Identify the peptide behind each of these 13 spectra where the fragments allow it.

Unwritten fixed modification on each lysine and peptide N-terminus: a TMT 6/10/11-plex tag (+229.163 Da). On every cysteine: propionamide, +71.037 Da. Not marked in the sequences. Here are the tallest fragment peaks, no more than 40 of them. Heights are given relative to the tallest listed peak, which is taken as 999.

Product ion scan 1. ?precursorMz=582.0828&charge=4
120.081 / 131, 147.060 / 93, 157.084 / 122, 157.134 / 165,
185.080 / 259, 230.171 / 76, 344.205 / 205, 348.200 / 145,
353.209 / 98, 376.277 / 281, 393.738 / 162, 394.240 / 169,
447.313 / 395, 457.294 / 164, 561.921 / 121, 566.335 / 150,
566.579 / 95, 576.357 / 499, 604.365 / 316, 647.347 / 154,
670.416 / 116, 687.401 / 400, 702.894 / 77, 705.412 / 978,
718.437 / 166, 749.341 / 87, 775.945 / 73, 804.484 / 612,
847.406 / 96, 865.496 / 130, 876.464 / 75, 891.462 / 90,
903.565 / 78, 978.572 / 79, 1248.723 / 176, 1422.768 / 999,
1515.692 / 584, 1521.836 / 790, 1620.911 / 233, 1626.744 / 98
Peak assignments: 376.277: y1, 447.313: y2, 576.357: y3, 353.209: y4++, 891.462: y6, 1248.723: y7, 1422.768: y8, 1521.836: y9, 647.347: y13+++, 457.294: b3, 604.365: b4, 705.412: b5, 804.484: b6, 903.565: b7, 1620.911: b11, 702.894: y8-H2O++, 687.401: b5-H2O, 120.081: F immonium, 230.171: cleaved tag
Possible identities:
* VGAFTVVCKDAEEAK (confidence 99%)

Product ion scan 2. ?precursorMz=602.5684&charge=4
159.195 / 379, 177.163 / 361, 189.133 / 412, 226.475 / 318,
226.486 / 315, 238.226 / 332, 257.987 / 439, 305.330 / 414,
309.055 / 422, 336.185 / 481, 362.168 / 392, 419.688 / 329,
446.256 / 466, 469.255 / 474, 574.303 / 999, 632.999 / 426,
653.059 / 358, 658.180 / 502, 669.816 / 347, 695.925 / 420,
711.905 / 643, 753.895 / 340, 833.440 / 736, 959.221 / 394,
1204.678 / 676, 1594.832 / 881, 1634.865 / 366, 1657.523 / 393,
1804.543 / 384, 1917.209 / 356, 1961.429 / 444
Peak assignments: 711.905: y14++, 1594.832: y16, 833.440: y17++, 574.303: b4
Possible identities:
* GEGTPAAGDGLGRPLGPTPSQSR (confidence 60%)

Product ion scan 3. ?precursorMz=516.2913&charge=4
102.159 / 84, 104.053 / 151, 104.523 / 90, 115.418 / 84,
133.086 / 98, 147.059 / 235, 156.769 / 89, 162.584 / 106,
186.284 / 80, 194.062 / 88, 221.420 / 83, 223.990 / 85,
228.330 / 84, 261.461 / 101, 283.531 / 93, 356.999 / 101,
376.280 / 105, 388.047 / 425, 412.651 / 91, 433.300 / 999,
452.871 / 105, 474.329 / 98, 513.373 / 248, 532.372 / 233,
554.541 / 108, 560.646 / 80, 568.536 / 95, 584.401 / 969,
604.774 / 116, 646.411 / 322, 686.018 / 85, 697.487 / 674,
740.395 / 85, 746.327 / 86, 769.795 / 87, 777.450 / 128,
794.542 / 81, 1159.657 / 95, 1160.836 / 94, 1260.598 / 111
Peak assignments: 376.280: y1, 433.300: y2, 532.372: y3, 646.411: y4, 777.450: y5, 513.373: b3, 584.401: b4, 697.487: b5, 104.053: M immonium
Possible identities:
* GIIAILDDACMNVGK (confidence 99%)

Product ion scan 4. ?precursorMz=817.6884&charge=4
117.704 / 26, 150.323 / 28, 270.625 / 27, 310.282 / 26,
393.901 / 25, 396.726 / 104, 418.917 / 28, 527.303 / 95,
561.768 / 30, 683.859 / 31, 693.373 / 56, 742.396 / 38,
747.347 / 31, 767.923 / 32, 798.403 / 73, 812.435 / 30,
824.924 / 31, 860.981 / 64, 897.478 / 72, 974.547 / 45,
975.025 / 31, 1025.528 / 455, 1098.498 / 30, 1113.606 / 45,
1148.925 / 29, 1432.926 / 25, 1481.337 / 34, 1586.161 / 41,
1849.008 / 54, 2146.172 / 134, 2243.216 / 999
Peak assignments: 767.923: y10++, 1849.008: y13, 974.547: y14++, 2146.172: y16, 2243.216: y17, 527.303: b3, 798.403: b5, 897.478: b6, 1025.528: b7, 1113.606: y17-NH3++
Possible identities:
* EPAPCVQPPTVEANAMQTGDKTPK (confidence 90%)

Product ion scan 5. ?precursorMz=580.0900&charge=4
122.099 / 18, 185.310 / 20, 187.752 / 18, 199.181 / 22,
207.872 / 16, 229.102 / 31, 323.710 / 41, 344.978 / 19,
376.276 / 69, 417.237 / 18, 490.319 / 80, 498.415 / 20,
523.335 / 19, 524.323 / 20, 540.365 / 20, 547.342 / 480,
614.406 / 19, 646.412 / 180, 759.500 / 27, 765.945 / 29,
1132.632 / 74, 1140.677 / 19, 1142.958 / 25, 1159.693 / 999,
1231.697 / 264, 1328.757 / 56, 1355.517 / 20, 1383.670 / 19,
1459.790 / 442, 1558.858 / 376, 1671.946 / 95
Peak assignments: 376.276: y1, 490.319: y2, 547.342: y3, 646.412: y4, 323.710: y4++, 759.500: y5, 1132.632: b6, 1231.697: b7, 1328.757: b8, 1459.790: b9, 1558.858: b10, 1671.946: b11, 229.102: PM internal
Possible identities:
* VKDSEDVPMVLVGNK (confidence 99%)

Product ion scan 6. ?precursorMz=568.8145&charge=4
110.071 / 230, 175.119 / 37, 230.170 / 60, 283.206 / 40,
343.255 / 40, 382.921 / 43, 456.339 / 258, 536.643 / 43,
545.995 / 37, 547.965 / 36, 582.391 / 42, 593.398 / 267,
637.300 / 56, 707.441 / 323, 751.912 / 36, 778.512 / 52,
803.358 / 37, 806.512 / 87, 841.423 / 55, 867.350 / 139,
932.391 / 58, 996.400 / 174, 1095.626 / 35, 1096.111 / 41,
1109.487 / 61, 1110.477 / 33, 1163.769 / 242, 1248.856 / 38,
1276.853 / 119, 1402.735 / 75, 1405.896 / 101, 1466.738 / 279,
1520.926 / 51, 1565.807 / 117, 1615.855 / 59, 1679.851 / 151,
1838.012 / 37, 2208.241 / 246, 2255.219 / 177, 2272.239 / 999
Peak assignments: 175.119: y1, 637.300: y5, 867.350: y7, 996.400: y8, 1109.487: y9, 1466.738: y10, 1565.807: y11, 1679.851: y12, 343.255: b1, 456.339: b2, 593.398: b3, 707.441: b4, 806.512: b5, 1163.769: b6, 582.391: b6++, 1276.853: b7, 1405.896: b8, 1520.926: b9, 1838.012: b12, 803.358: y7-CH4SO, 932.391: y8-CH4SO, 1402.735: y10-CH4SO, 1615.855: y12-CH4SO, 778.512: a5, 1248.856: a7, 2272.239: precursor, 110.071: H immonium, 230.170: cleaved tag
Possible identities:
* LIHNVKIEDDSDM(ox)IR (confidence 99%)

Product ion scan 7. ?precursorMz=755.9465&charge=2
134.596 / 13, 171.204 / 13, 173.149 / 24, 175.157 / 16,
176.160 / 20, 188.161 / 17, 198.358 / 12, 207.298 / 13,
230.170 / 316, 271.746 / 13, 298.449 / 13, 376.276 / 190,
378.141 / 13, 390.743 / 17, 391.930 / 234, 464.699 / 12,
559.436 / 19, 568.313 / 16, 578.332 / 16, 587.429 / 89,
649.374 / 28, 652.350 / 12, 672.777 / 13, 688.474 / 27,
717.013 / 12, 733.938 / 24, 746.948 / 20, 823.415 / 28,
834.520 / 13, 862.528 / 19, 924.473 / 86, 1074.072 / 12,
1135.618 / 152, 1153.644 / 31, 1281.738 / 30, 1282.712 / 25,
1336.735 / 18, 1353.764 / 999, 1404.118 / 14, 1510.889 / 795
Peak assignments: 376.276: y1, 578.332: y3, 649.374: y4, 823.415: y5, 924.473: y6, 587.429: b1, 688.474: b2, 862.528: b3, 1135.618: b6, 568.313: b6++, 559.436: a1, 834.520: a3, 746.948: precursor-H2O++, 1510.889: precursor, 230.170: cleaved tag
Possible identities:
* KTCASDK (confidence 99%)

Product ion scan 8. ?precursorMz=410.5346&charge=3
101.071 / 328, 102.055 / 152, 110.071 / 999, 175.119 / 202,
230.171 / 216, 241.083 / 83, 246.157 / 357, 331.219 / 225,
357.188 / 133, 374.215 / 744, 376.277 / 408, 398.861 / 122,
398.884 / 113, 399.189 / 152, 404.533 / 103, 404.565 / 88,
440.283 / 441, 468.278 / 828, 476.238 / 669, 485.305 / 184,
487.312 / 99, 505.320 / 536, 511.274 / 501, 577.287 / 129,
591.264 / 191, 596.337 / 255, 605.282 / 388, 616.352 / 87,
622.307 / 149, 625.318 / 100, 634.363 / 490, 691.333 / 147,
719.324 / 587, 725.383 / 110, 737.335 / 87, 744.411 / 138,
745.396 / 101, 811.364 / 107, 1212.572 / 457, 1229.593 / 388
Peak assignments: 175.119: y1, 246.157: y2, 374.215: y3, 511.274: y4, 625.318: y5, 476.238: b2, 605.282: b3, 719.324: b4, 357.188: y3-NH3, 737.335: y6-NH3, 577.287: a3, 691.333: a4, 404.533: precursor-H2O+++, 1229.593: precursor, 101.071: Q immonium, 102.055: E immonium, 110.071: H immonium, 230.171: cleaved tag
Possible identities:
* MDENHQAR (confidence 99%)

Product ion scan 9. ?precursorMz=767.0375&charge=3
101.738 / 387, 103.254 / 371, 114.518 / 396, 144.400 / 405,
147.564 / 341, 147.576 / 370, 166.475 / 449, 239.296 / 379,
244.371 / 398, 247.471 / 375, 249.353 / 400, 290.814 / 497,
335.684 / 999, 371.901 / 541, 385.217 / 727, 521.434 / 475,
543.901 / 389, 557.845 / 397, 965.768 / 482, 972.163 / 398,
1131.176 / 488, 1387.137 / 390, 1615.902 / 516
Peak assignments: 335.684: b4++, 385.217: b5++
Possible identities:
* AMTHVINQGM(ox)AMYWGTSR (confidence 35%)
* AMTHVINQGMAM(ox)YWGTSR (confidence 25%)
Too few site-determining ions to place the modification firmly.

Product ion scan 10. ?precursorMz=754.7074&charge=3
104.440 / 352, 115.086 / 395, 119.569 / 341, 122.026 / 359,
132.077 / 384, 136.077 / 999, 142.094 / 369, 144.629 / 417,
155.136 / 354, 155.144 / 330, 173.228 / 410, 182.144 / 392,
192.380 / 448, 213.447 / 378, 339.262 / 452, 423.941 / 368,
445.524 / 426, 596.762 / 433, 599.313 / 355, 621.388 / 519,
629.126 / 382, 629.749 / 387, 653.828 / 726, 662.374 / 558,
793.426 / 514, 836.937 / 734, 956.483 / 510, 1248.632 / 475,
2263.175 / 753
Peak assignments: 653.828: y12++, 662.374: b4, 793.426: b5, 956.483: b6, 136.077: Y immonium
Possible identities:
* TPSFMYPQGTSSSQM(ox)VLR (confidence 55%)

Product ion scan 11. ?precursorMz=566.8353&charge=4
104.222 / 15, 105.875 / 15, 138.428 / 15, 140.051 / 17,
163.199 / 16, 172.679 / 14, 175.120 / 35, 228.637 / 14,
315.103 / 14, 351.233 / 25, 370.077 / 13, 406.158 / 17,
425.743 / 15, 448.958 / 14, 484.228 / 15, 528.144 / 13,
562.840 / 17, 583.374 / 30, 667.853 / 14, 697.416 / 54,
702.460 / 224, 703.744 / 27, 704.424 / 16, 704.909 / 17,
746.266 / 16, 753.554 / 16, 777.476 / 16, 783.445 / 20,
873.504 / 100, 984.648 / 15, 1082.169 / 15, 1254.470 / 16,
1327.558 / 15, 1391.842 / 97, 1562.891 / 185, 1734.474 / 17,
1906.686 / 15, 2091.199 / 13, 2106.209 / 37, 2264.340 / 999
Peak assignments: 175.120: y1, 873.504: y5, 704.909: y10++, 1562.891: y12, 702.460: b2, 583.374: b7++, 1391.842: b9, 697.416: b13+++, 2264.340: precursor
Possible identities:
* KDPGPVIPEPEKDR (confidence 90%)

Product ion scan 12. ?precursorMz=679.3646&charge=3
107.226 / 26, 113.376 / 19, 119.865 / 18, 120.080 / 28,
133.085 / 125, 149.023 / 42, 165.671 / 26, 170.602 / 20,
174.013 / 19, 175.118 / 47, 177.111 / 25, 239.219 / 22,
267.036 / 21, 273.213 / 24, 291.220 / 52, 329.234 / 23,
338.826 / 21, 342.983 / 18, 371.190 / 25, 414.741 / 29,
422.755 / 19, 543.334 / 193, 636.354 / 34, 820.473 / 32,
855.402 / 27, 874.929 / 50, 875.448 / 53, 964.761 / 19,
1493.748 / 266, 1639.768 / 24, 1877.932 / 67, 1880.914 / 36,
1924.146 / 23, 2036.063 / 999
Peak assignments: 175.118: y1, 636.354: y6, 820.473: y8, 1493.748: y13, 329.234: b1, 543.334: b3, 414.741: b5++, 874.929: b14++, 2036.063: precursor, 120.080: F immonium
Possible identities:
* VVDEREQMAISGGFIR (confidence 90%)

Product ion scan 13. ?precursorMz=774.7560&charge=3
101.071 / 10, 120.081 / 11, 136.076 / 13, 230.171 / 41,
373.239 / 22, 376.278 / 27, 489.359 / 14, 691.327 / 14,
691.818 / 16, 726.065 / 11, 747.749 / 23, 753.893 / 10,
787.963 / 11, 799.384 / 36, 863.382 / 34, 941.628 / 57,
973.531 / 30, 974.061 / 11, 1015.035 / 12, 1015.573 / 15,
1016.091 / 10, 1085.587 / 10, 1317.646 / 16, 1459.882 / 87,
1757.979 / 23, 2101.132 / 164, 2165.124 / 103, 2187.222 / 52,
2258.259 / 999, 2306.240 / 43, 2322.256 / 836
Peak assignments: 376.278: y1, 489.359: y2, 941.628: y6, 1459.882: y10, 787.963: y11++, 973.531: y14++, 863.382: b5, 691.327: b9++, 799.384: b5-CH4SO, 1317.646: b9-CH4SO, 2322.256: precursor, 101.071: Q immonium, 120.081: F immonium, 230.171: cleaved tag
Possible identities:
* M(ox)NQEDFQSRPILELK (confidence 90%)

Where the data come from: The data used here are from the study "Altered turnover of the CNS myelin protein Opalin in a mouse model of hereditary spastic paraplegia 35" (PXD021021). The sample derives from Mus musculus. The study asks how loss of fatty acid 2-hydroxylase (FA2H), the cause of spastic paraplegia 35, changes the protein make-up of central nervous system myelin. Brain myelin from wild-type and FA2H knockout mice aged 6, 13 and 17 months was compared by TMT-labelled quantitative proteomics. The protease here was trypsin. Instrument | LTQ Orbitrap Velos. Fragment m/z values are singly charged equivalents where a charge could be assigned, and as recorded otherwise.